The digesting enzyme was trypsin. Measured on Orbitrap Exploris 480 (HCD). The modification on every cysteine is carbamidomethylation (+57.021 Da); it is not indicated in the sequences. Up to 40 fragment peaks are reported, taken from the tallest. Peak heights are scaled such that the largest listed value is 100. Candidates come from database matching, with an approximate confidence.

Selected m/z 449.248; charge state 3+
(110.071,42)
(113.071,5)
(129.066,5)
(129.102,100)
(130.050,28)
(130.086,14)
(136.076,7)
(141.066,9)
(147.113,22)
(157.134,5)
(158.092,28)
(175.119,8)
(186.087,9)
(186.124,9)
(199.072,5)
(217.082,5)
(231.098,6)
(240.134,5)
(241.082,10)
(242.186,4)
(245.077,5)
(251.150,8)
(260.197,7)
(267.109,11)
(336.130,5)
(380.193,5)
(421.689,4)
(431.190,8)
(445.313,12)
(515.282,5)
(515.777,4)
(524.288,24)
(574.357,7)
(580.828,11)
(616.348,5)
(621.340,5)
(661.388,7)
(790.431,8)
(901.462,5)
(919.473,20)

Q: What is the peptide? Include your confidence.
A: NAIKEESEGKLK, probability 0.99

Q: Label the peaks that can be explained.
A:
147.113  y1
260.197  y2
445.313  y4
574.357  y5
661.388  y6
790.431  y7
919.473  y8
524.288  y9^2
580.828  y10^2
616.348  y11^2
186.087  b2
129.102  y1-18
130.086  y1-17
242.186  y2-18
901.462  y8-18
515.282  y9-18^2
515.777  y9-17^2
158.092  a2

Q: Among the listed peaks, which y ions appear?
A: y1, y2, y4, y5, y6, y7, y8, y9, y10 and y11.

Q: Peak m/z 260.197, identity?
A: At m/z 260.197: y2, corresponding to the last 2 residues (LK), charge 1+.

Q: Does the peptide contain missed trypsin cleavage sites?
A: Total missed: 2 (after K4 and K10).

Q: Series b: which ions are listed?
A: b2.